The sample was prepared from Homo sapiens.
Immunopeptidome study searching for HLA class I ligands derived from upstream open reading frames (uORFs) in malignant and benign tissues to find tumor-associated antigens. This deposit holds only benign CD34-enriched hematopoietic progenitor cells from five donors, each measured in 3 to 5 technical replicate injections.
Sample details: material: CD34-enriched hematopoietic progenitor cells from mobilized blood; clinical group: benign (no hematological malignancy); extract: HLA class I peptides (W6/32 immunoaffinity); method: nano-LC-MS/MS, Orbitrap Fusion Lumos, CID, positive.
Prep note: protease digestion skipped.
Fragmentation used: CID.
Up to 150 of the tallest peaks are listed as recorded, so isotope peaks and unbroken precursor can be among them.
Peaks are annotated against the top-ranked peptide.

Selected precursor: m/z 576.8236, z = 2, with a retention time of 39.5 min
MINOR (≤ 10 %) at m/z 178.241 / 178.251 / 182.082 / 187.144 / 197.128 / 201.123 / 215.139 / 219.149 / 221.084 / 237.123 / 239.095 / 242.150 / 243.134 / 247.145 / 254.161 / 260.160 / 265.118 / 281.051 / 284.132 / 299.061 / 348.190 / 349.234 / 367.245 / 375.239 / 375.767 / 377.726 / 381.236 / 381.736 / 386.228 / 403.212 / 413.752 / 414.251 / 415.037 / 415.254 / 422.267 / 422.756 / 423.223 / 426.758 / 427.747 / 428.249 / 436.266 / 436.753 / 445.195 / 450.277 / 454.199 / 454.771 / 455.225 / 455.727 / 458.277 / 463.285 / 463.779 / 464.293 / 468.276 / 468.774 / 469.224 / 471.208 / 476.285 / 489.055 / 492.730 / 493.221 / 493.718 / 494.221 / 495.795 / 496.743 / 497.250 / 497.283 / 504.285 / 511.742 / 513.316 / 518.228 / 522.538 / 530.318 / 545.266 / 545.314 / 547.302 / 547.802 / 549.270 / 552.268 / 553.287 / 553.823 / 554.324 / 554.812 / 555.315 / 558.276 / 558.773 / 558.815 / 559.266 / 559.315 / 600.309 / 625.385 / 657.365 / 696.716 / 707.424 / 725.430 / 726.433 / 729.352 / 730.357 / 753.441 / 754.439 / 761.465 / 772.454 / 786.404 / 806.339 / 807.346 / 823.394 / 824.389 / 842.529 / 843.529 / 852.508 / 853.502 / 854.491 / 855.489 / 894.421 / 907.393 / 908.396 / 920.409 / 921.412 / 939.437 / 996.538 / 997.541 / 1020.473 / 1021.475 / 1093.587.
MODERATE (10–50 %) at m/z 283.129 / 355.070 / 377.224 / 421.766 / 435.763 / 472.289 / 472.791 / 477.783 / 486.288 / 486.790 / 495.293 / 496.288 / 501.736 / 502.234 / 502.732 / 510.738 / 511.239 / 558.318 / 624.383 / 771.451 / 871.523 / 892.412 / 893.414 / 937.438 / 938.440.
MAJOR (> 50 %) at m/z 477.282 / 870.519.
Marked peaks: 870.519 -> b_7 | 477.282 -> b_8-H2O^2 | 283.129 -> y_2 | 871.523 -> b_7 iso1 | 477.783 -> b_8-H2O^2 iso1 | 624.383 -> b_5 | 486.288 -> b_8^2 | 496.288 -> b_4 | 771.451 -> b_6 | 435.763 -> b_7^2 | 486.790 -> b_8^2 iso1 | 377.224 -> b_6-H2O^2 | 476.285 -> int. KFVT | 842.529 -> a_7 | 996.538 -> y_8 | 367.245 -> b_3 | 772.454 -> b_6 iso1 | 349.234 -> b_3-H2O | 219.149 -> int. FV-CO | 625.385 -> b_5 iso1 | 182.082 -> y_1 | 753.441 -> b_6-H2O | 436.266 -> b_7^2 iso1 | 377.726 -> b_6-H2O^2 iso1 | 243.134 -> int. LE | 254.161 -> b_2 | 657.365 -> y_5 | 265.118 -> y_2-H2O | 843.529 -> a_7 iso1 | 426.758 -> b_7-H2O^2 | 852.508 -> b_7-H2O | 997.541 -> y_8 iso1 | 386.228 -> b_6^2 | 754.439 -> b_6-H2O iso1 | 201.123 -> int. VT | 375.239 -> int. KFV | 348.190 -> int. FVT | 284.132 -> y_2 iso1 | 504.285 -> int. EKFV | 247.145 -> int. FV | 786.404 -> y_6
Possible peptides:
1) RPLEKFVTY 99%
Molecular formula: C55H85N13O14
Mass error: -1.1 ppm
Backbone bonds with an ion: 8 of 8
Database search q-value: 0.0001
Protein match: Ral-GDS-related protein (RGL4, Q8IZJ4)
Species: Homo sapiens
Neutral mass: 1151.633 Da
Order not fixed by the main ion series: none
Likely interfering peptide: TLNDREYQL [z=2] - 215.139 -> b_2 | 260.160 -> y_2 | 423.223 -> y_3 | 552.268 -> y_4 | 600.309 -> b_5 | 729.352 -> b_6 | 823.394 -> y_6 | 892.412 -> b_7 | 937.438 -> y_7 | 1020.473 -> b_8